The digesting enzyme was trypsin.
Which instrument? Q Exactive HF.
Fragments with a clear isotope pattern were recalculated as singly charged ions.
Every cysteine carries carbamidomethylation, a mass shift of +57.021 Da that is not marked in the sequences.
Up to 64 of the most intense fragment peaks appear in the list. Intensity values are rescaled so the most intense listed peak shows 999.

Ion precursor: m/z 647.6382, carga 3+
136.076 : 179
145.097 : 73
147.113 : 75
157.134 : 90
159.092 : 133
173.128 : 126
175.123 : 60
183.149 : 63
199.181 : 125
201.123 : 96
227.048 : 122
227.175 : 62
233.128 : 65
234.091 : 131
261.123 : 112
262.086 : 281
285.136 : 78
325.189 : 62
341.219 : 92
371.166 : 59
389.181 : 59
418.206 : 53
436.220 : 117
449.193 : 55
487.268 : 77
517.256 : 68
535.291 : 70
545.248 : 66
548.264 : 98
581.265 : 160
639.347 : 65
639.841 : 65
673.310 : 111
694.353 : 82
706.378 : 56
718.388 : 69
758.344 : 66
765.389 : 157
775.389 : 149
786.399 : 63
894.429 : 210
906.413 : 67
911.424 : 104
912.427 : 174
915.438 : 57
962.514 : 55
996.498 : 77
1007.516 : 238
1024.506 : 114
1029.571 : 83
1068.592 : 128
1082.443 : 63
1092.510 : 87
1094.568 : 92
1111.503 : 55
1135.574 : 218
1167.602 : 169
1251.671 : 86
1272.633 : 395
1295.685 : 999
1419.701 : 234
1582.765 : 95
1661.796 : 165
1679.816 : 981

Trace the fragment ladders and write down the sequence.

The 3+ precursor at m/z 647.6382 corresponds to a neutral mass of 1939.893 Da.

Series: y; read from: C-terminus; start: water plus a proton (19.018):
y 418.206: +399.188 = residues left unassigned
y 581.265: +163.059 = Y
y 694.353: +113.088 = L/I
y 765.389: +71.036 = A
y 894.429: +129.040 = E
y 1007.516: +113.087 = L/I
y 1135.574: +128.058 = Q
y 1272.633: +137.059 = H
y 1419.701: +147.068 = F
y 1582.765: +163.064 = Y
y 1679.816: +97.051 = P
MH+ - last y ion: 261.08 = a gap that could be C(+57.02) + T, or M(+15.99) + N

Combined: [gap 261.08]PYFHQLEALY[gap 399.188]. These steps give only the mass of each gap. Read L as L or I.

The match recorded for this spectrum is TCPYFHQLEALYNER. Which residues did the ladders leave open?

261.08: TC(+57.02), 261.078 by calculation
399.188: NER, 399.187 by calculation
The peptide's calculated mass is 1939.889 Da.

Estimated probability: 99%
Peak identities:
y3	418.206
y4	581.265
y5	694.353
y6	765.389
y7	894.429
y8	1007.516
y9	1135.574
y10	1272.633
y11	1419.701
y12	1582.765
y13	1679.816
b2	262.086
y13-H2O	1661.796
y14-H2O^2+	911.424
a2	234.091
internal PY-CO	233.128
internal PY	261.123
internal FH	285.136
internal PYFH	545.248
internal PYFHQ	673.310
Y immonium	136.076